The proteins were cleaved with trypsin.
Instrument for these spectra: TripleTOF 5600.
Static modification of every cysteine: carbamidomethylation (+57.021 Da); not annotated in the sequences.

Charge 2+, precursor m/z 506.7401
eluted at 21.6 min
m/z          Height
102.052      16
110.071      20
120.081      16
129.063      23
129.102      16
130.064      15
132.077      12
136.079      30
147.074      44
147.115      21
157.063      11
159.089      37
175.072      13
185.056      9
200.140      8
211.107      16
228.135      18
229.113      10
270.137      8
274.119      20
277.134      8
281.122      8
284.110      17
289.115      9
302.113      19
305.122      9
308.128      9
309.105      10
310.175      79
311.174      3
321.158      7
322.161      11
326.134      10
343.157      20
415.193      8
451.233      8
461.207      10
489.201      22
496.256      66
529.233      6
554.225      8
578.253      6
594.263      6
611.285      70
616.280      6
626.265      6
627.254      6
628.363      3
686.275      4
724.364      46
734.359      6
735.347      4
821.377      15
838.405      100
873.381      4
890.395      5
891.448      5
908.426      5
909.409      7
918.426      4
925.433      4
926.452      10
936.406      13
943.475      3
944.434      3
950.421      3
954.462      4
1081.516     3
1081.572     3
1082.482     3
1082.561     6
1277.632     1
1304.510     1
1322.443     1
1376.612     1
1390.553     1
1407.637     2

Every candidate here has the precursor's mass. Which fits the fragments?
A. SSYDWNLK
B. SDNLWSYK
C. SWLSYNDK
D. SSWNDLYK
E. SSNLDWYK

(E)

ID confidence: 99%
Annotated peaks: 129.10 = y_1-H2O, 147.07 = a_2, 147.12 = y_1, 157.06 = b_2-H2O, 175.07 = b_2, 200.14 = NL-CO internal, 228.14 = NL internal, 274.12 = DW-CO internal, 289.12 = b_3, 302.11 = DW internal, 310.18 = y_2, 496.26 = y_3, 594.26 = y_4-NH3, 611.29 = y_4, 686.28 = b_6-NH3, 724.36 = y_5, 821.38 = y_6-NH3, 838.41 = y_6, 908.43 = y_7-NH3, 925.43 = y_7